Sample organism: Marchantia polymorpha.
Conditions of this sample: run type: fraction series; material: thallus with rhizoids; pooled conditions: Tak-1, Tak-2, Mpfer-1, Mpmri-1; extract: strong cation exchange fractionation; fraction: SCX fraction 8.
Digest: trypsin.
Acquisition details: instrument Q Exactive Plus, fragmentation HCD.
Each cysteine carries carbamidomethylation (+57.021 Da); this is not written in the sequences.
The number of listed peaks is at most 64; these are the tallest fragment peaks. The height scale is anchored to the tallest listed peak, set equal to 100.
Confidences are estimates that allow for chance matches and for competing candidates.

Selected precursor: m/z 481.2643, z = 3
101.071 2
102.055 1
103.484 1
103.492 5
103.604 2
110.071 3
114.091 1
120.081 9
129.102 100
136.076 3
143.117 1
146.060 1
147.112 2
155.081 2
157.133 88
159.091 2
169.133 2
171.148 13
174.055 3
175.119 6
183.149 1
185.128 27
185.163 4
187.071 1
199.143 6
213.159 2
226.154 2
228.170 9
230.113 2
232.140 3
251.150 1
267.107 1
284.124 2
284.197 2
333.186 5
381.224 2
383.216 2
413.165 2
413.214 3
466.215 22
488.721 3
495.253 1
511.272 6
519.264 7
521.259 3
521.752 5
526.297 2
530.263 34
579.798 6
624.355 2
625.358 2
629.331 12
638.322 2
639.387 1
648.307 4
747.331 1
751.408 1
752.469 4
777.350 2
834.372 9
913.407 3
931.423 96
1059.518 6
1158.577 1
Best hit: AIVVKPGEEWTGR - firm, 99%
PTMs: none | Calculated mass: 1440.7725 Da | Precursor mass error: -1.0 ppm | Matched intensity: 69% | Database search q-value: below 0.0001 | Stretches of unproven order: A1-I2
Fragment annotation:
101.071 2 unknown
102.055 1 immonium E
103.484 1 unknown
103.492 5 unknown
103.604 2 unknown
110.071 3 unknown
114.091 1 unknown
120.081 9 unknown
129.102 100 unknown
136.076 3 unknown
143.117 1 unknown
146.060 1 unknown
147.112 2 unknown
155.081 2 internal PG
157.133 88 a(2)
159.091 2 immonium W
169.133 2 unknown
171.148 13 internal VV-CO
174.055 3 unknown
175.119 6 y(1)
183.149 1 unknown
185.128 27 b(2)
185.163 4 internal IV-CO
187.071 1 internal GE
199.143 6 internal VV
213.159 2 internal IV
226.154 2 internal KP
228.170 9 internal VK
230.113 2 unknown
232.140 3 y(2)
251.150 1 unknown
267.107 1 unknown
284.124 2 internal PGE
284.197 2 b(3)
333.186 5 y(3)
381.224 2 unknown
383.216 2 unknown
413.165 2 internal PGEE
413.214 3 unknown
466.215 22 y(8)²⁺
488.721 3 unknown
495.253 1 unknown
511.272 6 unknown
519.264 7 y(4)
521.259 3 y(9)-H2O²⁺
521.752 5 y(9)-NH3²⁺
526.297 2 unknown
530.263 34 y(9)²⁺
579.798 6 y(10)²⁺
624.355 2 unknown
625.358 2 unknown
629.331 12 y(11)²⁺
638.322 2 unknown
639.387 1 unknown
648.307 4 y(5)
747.331 1 unknown
751.408 1 unknown
752.469 4 unknown
777.350 2 y(6)
834.372 9 y(7)
913.407 3 y(8)-H2O
931.423 96 y(8)
1059.518 6 y(9)
1158.577 1 y(10)